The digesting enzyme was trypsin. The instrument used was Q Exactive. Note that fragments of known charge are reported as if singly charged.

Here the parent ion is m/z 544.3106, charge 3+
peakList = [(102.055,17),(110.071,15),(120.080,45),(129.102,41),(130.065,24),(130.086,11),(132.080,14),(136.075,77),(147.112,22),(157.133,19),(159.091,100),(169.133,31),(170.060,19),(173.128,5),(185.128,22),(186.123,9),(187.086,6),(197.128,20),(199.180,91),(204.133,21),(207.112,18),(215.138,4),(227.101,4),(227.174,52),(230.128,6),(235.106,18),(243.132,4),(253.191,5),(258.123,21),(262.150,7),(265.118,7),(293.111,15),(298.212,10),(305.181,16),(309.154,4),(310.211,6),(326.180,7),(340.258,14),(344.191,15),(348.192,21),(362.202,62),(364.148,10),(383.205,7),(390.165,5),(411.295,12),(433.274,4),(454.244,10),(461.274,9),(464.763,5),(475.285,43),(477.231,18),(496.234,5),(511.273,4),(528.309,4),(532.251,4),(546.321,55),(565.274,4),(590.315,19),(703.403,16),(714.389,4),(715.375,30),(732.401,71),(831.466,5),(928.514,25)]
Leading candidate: LIIAYEPVWAIGTGK (firm, 99%)
Modified residues: none
Chemical formula: C79H123N17O20
Monoisotopic mass: 1629.9130 Da
Mass error: -1.9 ppm
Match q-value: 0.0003
Order not fixed by the main ion series: Y5-E6
Fragment ions: 147.112: y1 | 204.133: y2 | 305.181: y3 | 362.202: y4 | 475.285: y5 | 546.321: y6 | 732.401: y7 | 831.466: y8 | 928.514: y9 | 464.763: y9++ | 227.174: b2 | 340.258: b3 | 411.295: b4 | 703.403: b6 | 129.102: y1-H2O | 130.086: y1-NH3 | 186.123: y2-H2O | 344.191: y4-H2O | 528.309: y6-H2O | 714.389: y7-H2O | 715.375: y7-NH3 | 199.180: a2 | 157.133: internal IA-CO | 169.133: internal PV-CO | 185.128: internal IA | 197.128: internal PV | 207.112: internal AY-CO | 227.101: internal EP | 230.128: internal WA-CO | 235.106: internal AY | 258.123: internal WA | 265.118: internal YE-CO | 293.111: internal YE | 298.212: internal IIA | 348.192: internal IAY | 364.148: internal AYE | 383.205: internal PVW | 390.165: internal YEP | 454.244: internal PVWA | 461.274: internal IIAY | 477.231: internal IAYE | 102.055: Imm-E | 136.075: Imm-Y | 159.091: Imm-W